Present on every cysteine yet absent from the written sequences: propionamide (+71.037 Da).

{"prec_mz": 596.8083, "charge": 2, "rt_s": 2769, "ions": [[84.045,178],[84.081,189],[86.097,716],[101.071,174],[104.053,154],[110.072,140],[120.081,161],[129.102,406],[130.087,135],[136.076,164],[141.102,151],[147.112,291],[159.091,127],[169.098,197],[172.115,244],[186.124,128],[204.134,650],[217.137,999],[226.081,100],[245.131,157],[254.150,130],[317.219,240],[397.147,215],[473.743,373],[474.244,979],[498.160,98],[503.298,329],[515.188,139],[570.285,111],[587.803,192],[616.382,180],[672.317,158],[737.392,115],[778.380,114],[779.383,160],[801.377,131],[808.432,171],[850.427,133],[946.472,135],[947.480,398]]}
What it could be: {"QNNGYIWIGK": 0.99}
Monoisotopic mass: 1191.6037 Da; Explained intensity: 46%; Bond coverage: 5 of 9; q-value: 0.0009; Taxon: Bos taurus; Precursor neutral mass: 1191.602 Da; Residues whose order the peaks leave open: Q1-Y5
Ions assigned:
84.045: Imm-Q-NH3
84.081: Imm-K-NH3
86.097: Imm-L/I
101.071: a1
129.102: y1-H2O
130.087: y1-NH3
136.076: Imm-Y
147.112: y1
159.091: Imm-W
186.124: y2-H2O
204.134: y2
226.081: b2-NH3
317.219: y3
397.147: b4-NH3
503.298: y4
587.803: parent-H2O++
616.382: y5
672.317: b6-H2O

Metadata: The sample analysed here came from Bos taurus. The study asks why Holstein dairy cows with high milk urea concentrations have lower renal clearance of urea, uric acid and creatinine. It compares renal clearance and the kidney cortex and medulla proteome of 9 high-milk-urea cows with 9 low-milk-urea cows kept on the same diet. The sample: strain: German Holstein; material: kidney cortex and medulla; medium: total mixed ration, 15% crude protein. Cleavage enzyme: trypsin. Run on Q Exactive HF.